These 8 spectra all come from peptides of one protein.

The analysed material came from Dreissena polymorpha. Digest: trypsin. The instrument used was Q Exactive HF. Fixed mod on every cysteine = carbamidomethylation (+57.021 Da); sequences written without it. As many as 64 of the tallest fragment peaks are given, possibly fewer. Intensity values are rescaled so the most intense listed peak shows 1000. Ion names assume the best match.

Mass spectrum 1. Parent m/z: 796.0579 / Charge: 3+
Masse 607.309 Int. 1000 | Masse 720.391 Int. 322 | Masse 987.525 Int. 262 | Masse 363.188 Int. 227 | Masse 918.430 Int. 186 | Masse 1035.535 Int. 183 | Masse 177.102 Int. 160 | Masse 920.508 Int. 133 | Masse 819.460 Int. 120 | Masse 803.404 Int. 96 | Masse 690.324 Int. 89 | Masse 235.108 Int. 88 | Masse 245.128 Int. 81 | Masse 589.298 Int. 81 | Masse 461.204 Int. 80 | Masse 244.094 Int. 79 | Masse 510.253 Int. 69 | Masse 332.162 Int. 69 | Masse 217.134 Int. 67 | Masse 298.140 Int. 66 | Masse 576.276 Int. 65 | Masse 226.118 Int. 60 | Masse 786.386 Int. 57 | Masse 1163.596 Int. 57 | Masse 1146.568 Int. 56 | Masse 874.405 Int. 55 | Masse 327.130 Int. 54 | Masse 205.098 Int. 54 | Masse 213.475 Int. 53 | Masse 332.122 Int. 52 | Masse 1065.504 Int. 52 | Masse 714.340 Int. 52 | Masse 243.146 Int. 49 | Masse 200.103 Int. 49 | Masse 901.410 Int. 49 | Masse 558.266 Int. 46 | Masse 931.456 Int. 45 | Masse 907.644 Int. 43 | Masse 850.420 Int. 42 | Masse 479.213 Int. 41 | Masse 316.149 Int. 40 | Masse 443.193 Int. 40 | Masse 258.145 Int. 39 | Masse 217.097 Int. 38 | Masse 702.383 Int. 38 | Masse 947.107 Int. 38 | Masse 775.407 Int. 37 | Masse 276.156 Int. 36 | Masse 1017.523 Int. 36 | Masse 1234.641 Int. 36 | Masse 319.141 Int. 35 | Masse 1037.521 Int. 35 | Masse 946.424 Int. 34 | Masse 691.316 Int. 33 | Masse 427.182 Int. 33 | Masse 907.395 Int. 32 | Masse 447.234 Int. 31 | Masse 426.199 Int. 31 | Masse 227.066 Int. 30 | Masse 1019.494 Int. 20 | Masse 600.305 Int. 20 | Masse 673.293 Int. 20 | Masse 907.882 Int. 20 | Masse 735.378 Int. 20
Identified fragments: {"177.102": "a2", "200.103": "internal AQ", "205.098": "b2", "217.097": "internal FS-H2O", "217.134": "internal PF-CO", "235.108": "internal FS", "243.146": "internal NK", "244.094": "internal EN", "245.128": "internal PF", "258.145": "y2-H2O", "276.156": "y2", "298.140": "internal DTV-H2O", "316.149": "internal DTV", "319.141": "b3", "332.162": "internal PFS", "363.188": "y3", "447.234": "b4", "461.204": "internal PFSE", "510.253": "y4", "558.266": "b5-H2O", "576.276": "b5", "589.298": "y5-H2O", "607.309": "y5", "673.293": "b6-NH3", "690.324": "b6", "702.383": "y6-H2O", "720.391": "y6", "775.407": "a7", "786.386": "b7-NH3", "803.404": "b7", "819.460": "y7", "901.410": "b8-NH3", "918.430": "b8", "920.508": "y8", "1017.523": "y9-H2O", "1035.535": "y9", "1065.504": "b9", "1146.568": "y10-NH3", "1163.596": "y10", "1234.641": "y11"}
Candidate: GFNKENIDFSAQDTVLPFSEK
ID confidence: secure

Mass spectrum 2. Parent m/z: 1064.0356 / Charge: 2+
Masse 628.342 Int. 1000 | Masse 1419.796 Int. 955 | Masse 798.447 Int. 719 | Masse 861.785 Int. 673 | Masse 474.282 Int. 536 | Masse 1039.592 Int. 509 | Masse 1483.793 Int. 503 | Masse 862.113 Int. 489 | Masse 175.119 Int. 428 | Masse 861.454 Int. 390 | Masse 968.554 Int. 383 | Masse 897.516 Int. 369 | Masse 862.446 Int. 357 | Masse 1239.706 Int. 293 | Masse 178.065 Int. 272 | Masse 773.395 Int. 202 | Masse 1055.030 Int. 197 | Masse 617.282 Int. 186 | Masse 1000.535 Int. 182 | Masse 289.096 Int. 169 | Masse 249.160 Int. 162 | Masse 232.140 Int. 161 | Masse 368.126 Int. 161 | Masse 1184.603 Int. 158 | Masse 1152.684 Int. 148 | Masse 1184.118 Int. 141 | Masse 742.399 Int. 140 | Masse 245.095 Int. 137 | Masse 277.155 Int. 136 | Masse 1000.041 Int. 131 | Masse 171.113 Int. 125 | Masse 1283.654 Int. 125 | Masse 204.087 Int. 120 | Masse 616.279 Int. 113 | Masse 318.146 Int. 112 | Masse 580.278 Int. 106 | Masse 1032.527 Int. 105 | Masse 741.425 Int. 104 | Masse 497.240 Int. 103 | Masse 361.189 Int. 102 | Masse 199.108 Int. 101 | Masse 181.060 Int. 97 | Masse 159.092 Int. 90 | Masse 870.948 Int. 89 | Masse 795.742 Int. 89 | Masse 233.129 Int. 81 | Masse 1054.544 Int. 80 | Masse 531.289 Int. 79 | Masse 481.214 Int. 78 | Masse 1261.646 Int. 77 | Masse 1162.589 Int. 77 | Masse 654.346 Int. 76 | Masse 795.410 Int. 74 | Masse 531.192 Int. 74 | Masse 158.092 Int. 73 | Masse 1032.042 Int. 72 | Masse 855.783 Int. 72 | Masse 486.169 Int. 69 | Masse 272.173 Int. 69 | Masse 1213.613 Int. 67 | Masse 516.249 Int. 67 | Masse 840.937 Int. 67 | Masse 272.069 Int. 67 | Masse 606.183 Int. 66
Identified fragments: {"158.092": "y1-NH3", "171.113": "internal AV", "175.119": "y1", "232.140": "y2", "245.095": "internal M[Oxidation]P", "249.160": "a2", "277.155": "b2", "368.126": "internal YGM[Oxidation]", "497.240": "b4", "516.249": "internal PM[Oxidation]SLA", "531.192": "internal YYGM[Oxidation]", "531.289": "y5", "580.278": "b5-CH4SO", "628.342": "y6", "741.425": "y7", "742.399": "y15++", "798.447": "y8", "897.516": "y9", "968.554": "y10", "1032.042": "p-CH4SO++", "1039.592": "y11", "1055.030": "p-H2O++", "1152.684": "y12", "1239.706": "y13", "1419.796": "y15-CH4SO", "1483.793": "y15"}
Candidate: LYYGM[Oxidation]PM[Oxidation]SLAAVGLPGLEGR
ID confidence: secure

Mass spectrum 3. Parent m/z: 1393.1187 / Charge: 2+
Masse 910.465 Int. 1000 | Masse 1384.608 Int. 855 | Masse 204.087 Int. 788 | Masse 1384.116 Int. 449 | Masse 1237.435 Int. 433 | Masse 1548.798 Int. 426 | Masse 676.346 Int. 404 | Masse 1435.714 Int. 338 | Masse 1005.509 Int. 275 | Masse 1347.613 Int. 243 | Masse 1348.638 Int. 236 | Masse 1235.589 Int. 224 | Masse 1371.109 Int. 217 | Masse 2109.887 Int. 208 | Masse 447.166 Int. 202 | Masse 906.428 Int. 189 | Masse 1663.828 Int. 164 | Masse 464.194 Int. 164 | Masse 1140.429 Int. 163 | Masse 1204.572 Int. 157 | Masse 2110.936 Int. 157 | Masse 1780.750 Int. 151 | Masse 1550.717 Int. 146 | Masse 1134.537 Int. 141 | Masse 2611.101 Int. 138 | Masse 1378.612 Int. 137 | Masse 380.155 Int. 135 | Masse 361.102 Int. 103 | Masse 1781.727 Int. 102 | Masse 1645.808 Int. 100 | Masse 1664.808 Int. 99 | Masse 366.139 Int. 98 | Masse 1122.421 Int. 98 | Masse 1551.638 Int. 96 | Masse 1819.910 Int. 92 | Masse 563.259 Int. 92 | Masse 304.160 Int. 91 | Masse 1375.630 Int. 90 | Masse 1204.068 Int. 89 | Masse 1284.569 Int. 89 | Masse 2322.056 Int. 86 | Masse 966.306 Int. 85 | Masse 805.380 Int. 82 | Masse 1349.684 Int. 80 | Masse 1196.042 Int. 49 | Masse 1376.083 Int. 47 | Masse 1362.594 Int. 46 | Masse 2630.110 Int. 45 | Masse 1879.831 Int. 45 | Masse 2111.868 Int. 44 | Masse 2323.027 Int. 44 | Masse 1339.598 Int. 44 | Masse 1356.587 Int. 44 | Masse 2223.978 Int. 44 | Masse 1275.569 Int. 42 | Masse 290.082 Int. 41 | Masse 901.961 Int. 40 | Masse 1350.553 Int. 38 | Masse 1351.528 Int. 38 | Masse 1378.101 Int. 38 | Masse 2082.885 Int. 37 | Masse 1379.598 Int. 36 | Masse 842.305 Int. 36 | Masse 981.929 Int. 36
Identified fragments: {"290.082": "internal CE", "304.160": "y2", "361.102": "b3-H2O", "447.166": "y3-NH3", "464.194": "y3", "563.259": "y4", "676.346": "y5", "805.380": "y6", "901.961": "y15-NH3++", "906.428": "y7", "910.465": "y15++", "966.306": "b8", "981.929": "b17-H2O++", "1005.509": "y8", "1122.421": "b9", "1134.537": "y9", "1204.068": "y20++", "1204.572": "y20++ iso1", "1235.589": "y10", "1237.435": "b10", "1275.569": "y21-NH3++", "1384.116": "p-H2O++", "1384.608": "p-NH3++", "1435.714": "y12", "1548.798": "y13", "1645.808": "y14-H2O", "1663.828": "y14", "1780.750": "b15", "1819.910": "y15", "1879.831": "b16", "2109.887": "b18", "2322.056": "b20", "2611.101": "b22"}
Candidate: MSCPSCQDRDISITEVTELVCER
ID confidence: secure

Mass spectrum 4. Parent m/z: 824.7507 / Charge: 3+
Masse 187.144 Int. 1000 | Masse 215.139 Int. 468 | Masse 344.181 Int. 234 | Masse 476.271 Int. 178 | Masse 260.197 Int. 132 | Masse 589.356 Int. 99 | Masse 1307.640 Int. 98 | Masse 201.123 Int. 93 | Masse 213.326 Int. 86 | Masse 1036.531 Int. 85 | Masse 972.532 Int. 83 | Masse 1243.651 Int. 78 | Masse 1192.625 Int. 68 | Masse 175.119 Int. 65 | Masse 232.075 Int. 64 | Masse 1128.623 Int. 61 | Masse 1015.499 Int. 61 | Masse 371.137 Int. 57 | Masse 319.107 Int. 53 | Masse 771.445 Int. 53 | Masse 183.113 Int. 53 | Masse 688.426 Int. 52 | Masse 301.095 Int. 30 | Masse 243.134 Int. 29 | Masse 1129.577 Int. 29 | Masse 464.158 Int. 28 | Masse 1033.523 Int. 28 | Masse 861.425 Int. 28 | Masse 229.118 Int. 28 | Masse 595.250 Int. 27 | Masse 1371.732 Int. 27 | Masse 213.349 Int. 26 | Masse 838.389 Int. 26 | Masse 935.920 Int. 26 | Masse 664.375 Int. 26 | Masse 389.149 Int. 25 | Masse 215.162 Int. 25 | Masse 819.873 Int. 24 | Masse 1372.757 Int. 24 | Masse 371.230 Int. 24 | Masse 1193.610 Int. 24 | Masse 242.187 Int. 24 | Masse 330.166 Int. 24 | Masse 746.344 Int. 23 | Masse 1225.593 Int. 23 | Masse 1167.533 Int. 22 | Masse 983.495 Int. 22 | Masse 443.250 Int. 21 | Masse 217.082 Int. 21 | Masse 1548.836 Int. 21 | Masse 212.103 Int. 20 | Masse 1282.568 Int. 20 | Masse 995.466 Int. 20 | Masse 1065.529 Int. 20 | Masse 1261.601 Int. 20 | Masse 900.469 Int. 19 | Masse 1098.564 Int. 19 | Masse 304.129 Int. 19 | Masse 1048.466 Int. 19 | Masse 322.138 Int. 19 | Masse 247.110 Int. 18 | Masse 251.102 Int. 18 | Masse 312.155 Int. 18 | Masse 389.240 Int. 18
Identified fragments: {"183.113": "internal IS-H2O", "187.144": "a2", "201.123": "internal IS", "215.139": "b2", "217.082": "internal SE", "229.118": "internal EV", "232.075": "internal CA", "242.187": "y2-H2O", "243.134": "internal LE", "247.110": "internal M[Oxidation]V", "251.102": "internal SY", "260.197": "y2", "301.095": "internal CAS-H2O", "304.129": "internal ASY-H2O", "312.155": "internal ISE-H2O", "319.107": "internal CAS", "322.138": "internal ASY", "330.166": "internal ISE", "344.181": "b3", "371.137": "internal EVC-H2O", "371.230": "y3-H2O", "389.149": "internal EVC", "389.240": "y3", "443.250": "b4", "476.271": "y4", "589.356": "y5", "688.426": "y6", "972.532": "y9-CH4SO", "983.495": "y18-CH4SO++", "1015.499": "y18++", "1036.531": "y9", "1128.623": "y11-CH4SO", "1192.625": "y11", "1243.651": "y12-CH4SO", "1307.640": "y12", "1548.836": "y14"}
Candidate: TLEVCASYLKDGVSNM[Oxidation]VISEIK
ID confidence: secure

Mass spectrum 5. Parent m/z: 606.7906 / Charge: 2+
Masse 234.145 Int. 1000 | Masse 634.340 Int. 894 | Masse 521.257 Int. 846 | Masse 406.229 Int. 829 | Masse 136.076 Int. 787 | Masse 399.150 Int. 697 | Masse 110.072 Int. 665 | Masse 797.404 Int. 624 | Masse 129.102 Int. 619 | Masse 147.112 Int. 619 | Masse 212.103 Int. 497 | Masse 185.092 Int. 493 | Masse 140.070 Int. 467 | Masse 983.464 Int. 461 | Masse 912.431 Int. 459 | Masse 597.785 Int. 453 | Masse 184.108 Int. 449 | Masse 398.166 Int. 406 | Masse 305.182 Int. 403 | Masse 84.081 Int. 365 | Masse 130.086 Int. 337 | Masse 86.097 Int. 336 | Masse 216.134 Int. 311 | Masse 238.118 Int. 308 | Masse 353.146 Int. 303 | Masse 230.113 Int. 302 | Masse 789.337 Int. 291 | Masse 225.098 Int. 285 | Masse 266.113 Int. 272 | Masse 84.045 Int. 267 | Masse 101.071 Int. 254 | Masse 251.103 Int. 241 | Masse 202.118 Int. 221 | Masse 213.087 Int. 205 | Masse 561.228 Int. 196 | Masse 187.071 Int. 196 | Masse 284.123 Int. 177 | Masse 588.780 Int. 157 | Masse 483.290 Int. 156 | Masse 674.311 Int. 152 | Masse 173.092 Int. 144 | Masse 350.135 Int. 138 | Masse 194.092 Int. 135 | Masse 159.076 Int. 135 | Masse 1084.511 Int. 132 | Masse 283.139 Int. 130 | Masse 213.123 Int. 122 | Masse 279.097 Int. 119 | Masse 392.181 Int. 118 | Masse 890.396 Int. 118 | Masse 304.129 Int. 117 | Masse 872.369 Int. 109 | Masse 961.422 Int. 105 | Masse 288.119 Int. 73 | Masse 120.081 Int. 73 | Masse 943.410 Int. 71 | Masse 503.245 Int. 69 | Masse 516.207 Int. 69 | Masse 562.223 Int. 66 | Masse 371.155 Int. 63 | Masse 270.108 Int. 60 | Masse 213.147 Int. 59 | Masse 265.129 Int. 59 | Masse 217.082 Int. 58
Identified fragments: {"84.045": "imm. Q-NH3", "84.081": "imm. K-NH3", "86.097": "imm. L/I", "101.071": "a1", "129.102": "y1-H2O", "130.086": "y1-NH3", "136.076": "imm. Y", "147.112": "y1", "159.076": "internal AS", "173.092": "internal TA", "187.071": "internal AD", "202.118": "a2", "212.103": "b2-H2O", "213.087": "b2-NH3", "216.134": "y2-H2O", "217.082": "internal DT", "230.113": "b2", "234.145": "y2", "251.103": "internal DY-CO", "270.108": "internal TAD-H2O", "279.097": "internal DY", "283.139": "b3-H2O", "284.123": "b3-NH3", "288.119": "internal TAD", "305.182": "y3", "350.135": "internal ADY", "392.181": "internal DYL", "398.166": "b4-H2O", "399.150": "b4-NH3", "406.229": "y4", "503.245": "y5-H2O", "521.257": "y5", "561.228": "b5-H2O", "597.785": "p-H2O++", "634.340": "y6", "674.311": "b6-H2O", "789.337": "b7-H2O", "797.404": "y7", "890.396": "b8-H2O", "912.431": "y8", "961.422": "b9-H2O", "983.464": "y9", "1084.511": "y10"}
Candidate: QTADYLDTASK
ID confidence: secure

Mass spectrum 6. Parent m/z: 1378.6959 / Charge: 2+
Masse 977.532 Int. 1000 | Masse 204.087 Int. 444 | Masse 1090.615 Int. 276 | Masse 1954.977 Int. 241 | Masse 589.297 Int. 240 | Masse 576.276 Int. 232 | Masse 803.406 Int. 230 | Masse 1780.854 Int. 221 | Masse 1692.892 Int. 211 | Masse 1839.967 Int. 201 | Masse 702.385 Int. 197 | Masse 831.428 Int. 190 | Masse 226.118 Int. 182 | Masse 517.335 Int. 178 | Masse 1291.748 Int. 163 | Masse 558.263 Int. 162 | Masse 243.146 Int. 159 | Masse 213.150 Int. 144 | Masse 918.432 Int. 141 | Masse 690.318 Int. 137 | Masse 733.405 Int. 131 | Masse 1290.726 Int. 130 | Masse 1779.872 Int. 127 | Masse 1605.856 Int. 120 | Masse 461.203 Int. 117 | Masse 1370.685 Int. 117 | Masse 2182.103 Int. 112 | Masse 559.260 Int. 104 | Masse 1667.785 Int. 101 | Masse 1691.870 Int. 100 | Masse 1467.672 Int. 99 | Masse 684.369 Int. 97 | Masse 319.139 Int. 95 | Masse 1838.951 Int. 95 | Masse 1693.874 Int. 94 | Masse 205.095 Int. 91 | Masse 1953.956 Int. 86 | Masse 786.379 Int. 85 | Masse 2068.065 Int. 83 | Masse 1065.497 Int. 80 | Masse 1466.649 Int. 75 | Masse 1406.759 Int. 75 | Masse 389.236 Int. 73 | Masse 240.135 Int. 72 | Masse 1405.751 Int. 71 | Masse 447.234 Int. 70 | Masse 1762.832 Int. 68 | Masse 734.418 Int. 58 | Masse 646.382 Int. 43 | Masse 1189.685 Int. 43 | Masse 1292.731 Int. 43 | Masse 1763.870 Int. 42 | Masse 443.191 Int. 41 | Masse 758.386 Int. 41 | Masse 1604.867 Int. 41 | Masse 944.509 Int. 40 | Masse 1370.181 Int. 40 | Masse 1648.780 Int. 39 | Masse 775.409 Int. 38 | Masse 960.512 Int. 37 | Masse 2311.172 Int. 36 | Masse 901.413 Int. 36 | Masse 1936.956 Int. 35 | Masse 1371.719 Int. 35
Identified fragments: {"205.095": "b2", "243.146": "internal NK", "319.139": "b3", "389.236": "y3", "447.234": "b4", "461.203": "internal PFSE", "517.335": "y4", "558.263": "b5-H2O", "559.260": "b5-NH3", "576.276": "b5", "589.297": "internal PFSEK", "646.382": "y5", "690.318": "b6", "702.385": "internal PFSEKL", "733.405": "y6", "775.409": "a7", "786.379": "b7-NH3", "803.406": "b7", "901.413": "b8-NH3", "918.432": "b8", "960.512": "y8-NH3", "977.532": "y8", "1065.497": "b9", "1090.615": "y9", "1189.685": "y10", "1290.726": "y11", "1370.181": "p-NH3++", "1370.685": "p-NH3++ iso1", "1405.751": "y12", "1406.759": "y12 iso1", "1466.649": "b13", "1604.867": "y14", "1648.780": "b15-H2O", "1691.870": "y15", "1762.832": "b16-NH3", "1779.872": "b16", "1838.951": "y16", "1839.967": "y16 iso1", "1936.956": "y17-NH3", "1953.956": "y17"}
Candidate: GFNKENIDFSAQDTVLPFSEKLEK
ID confidence: secure

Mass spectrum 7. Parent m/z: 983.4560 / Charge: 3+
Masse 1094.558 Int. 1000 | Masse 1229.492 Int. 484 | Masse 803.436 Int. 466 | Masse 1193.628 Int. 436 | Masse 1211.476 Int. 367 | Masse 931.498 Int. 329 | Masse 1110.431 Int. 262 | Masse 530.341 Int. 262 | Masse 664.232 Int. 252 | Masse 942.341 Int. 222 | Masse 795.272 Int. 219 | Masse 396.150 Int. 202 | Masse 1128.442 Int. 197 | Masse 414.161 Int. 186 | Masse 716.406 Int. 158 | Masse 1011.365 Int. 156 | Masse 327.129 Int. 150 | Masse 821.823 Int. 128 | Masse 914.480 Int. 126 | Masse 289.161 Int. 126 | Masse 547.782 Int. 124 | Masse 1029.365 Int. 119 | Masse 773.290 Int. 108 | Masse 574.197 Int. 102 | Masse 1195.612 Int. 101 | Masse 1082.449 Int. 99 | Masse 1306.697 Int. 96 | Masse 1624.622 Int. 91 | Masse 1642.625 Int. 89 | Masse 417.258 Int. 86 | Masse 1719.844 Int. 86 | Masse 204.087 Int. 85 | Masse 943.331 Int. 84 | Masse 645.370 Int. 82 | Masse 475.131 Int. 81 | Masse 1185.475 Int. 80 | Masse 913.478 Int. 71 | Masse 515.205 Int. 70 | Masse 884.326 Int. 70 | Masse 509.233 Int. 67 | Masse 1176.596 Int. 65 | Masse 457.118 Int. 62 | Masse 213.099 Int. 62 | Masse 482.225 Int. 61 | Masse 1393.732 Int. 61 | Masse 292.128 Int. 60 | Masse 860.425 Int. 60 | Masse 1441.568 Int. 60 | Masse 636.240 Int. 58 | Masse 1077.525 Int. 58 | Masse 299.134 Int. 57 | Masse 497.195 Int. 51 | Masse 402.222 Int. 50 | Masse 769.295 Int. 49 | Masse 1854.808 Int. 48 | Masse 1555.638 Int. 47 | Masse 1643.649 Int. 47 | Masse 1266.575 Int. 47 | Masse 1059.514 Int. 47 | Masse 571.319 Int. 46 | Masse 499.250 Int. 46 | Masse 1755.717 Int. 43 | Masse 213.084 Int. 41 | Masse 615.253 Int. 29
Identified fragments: {"289.161": "y3", "292.128": "internal YQ", "327.129": "internal PDN", "402.222": "y8++", "414.161": "internal PDNS", "417.258": "y4", "530.341": "y5", "547.782": "y10++", "615.253": "b12++", "636.240": "a7", "645.370": "y6", "664.232": "b7", "716.406": "y7", "769.295": "b15-H2O++", "795.272": "b8", "803.436": "y8", "821.823": "b16++", "860.425": "y16++", "913.478": "y9-H2O", "914.480": "y9-NH3", "931.498": "y9", "942.341": "b9", "1011.365": "b10-H2O", "1029.365": "b10", "1094.558": "y10", "1110.431": "b11-H2O", "1128.442": "b11", "1176.596": "y11-NH3", "1193.628": "y11", "1211.476": "b12-H2O", "1229.492": "b12", "1306.697": "y12", "1393.732": "y13", "1441.568": "b14", "1555.638": "b15", "1624.622": "b16-H2O", "1642.625": "b16", "1719.844": "y16", "1755.717": "b17", "1854.808": "b18"}
Candidate: [Gln->pyro-Glu]-QDGGGEHMFSVTPDNSLVYQSADLKGGR
ID confidence: secure

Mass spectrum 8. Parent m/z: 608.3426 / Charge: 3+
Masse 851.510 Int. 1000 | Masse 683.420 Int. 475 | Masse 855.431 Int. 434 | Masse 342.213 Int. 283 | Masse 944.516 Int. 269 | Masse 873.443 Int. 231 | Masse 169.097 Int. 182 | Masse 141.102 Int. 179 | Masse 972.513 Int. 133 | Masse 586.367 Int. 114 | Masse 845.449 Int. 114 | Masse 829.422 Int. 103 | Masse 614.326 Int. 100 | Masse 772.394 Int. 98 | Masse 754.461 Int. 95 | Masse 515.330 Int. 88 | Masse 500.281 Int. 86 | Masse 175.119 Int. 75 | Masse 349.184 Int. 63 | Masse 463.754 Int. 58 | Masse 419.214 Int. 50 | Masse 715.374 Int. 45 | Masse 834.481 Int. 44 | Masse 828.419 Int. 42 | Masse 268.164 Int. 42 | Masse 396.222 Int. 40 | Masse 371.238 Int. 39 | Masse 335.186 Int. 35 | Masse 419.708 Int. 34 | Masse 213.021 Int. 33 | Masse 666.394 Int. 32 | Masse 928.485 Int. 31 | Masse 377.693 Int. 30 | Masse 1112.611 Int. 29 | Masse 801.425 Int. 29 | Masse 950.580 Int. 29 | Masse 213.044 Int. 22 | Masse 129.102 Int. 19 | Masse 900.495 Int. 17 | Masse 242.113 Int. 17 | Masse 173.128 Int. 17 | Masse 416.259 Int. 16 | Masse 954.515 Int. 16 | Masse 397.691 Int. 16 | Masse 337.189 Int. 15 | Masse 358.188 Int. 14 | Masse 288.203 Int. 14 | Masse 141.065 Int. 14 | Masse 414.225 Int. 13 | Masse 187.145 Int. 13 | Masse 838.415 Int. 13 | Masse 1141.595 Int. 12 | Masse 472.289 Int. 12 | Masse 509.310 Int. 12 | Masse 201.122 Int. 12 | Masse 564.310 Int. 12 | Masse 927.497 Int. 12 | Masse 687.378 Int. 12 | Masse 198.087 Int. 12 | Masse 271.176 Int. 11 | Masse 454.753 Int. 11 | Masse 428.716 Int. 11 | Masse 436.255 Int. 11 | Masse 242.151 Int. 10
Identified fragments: {"141.102": "internal PA-CO", "169.097": "internal PA", "173.128": "internal TV-CO", "175.119": "y1", "201.122": "internal TV", "242.151": "internal QI", "268.164": "internal VPA", "271.176": "y2-NH3", "288.203": "y2", "337.189": "internal PAPA", "342.213": "y6++", "349.184": "b6-H2O++", "358.188": "b6++", "371.238": "b3", "377.693": "b7-H2O++", "396.222": "internal PAVQ", "416.259": "y3", "428.716": "b8-NH3++", "436.255": "internal PAPAV", "472.289": "a4", "500.281": "b4", "509.310": "internal PAVQI", "515.330": "y4", "564.310": "internal PAPAVQ", "586.367": "y5", "614.326": "b5", "666.394": "y6-NH3", "683.420": "y6", "687.378": "a6", "715.374": "b6", "754.461": "y7", "772.394": "b7", "834.481": "y8-NH3", "845.449": "a8", "851.510": "y8", "855.431": "b8-H2O", "873.443": "b8", "944.516": "a9", "950.580": "y9", "972.513": "b9"}
Candidate: RTIENTGTVPAPAVQIR
ID confidence: secure

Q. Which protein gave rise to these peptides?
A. Uncharacterized protein (DPMN_108189, A0A9D4QKP6).

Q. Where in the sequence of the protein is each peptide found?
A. LYYGMPMSLAAVGLPGLEGR (53-72), QTADYLDTASK (73-83), RTIENTGTVPAPAVQIR (84-100), QDGGGEHMFSVTPDNSLVYQSADLKGGR (644-671), TLEVCASYLKDGVSNMVISEIK (723-744), MSCPSCQDRDISITEVTELVCER (861-883), GFNKENIDFSAQDTVLPFSEK (946-966), GFNKENIDFSAQDTVLPFSEKLEK (946-969).

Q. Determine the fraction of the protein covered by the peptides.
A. Coverage = 145/1010 residues = 14%.